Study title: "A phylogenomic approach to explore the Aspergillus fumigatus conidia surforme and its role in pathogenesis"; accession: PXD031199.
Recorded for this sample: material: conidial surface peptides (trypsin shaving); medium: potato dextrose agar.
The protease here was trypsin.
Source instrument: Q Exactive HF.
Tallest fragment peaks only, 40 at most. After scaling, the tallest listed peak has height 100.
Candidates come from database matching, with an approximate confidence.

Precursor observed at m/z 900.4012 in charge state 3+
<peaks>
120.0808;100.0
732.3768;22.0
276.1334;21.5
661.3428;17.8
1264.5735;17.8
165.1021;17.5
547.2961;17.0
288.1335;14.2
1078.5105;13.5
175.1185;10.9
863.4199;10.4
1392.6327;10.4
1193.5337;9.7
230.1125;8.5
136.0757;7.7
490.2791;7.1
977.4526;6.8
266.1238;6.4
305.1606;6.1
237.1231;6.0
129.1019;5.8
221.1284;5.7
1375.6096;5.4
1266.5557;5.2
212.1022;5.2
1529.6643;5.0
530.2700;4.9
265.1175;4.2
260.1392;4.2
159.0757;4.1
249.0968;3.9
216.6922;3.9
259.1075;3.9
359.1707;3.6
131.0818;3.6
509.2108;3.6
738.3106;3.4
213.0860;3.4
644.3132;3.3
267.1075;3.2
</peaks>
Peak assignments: 175.1185: y1 | 490.2791: y4 | 547.2961: y5 | 661.3428: y6 | 732.3768: y7 | 863.4199: y8 | 977.4526: y9 | 1078.5105: y10 | 1193.5337: y11 | 1264.5735: y12 | 1392.6327: y13 | 1529.6643: y14 | 159.0757: b2 | 305.1606: y2-NH3 | 530.2700: y5-NH3 | 644.3132: y6-NH3 | 1375.6096: y13-NH3 | 288.1335: b3-H2O | 131.0818: a2 | 212.1022: internal QT-H2O | 230.1125: internal QT | 237.1231: internal TY-CO | 249.0968: internal EH-H2O | 265.1175: internal TY | 266.1238: internal HQ | 267.1075: internal EH | 276.1334: internal FQ | 509.2108: internal QNEH | 120.0808: imm F | 136.0757: imm Y
Candidates, best first:
1) GTFQTYTQNEHQADTNMANGPAFR [99%]
Molecular formula: C114H167N35O40S
Share of listed intensity explained: 86%
Backbone bonds with an ion: 13 of 23
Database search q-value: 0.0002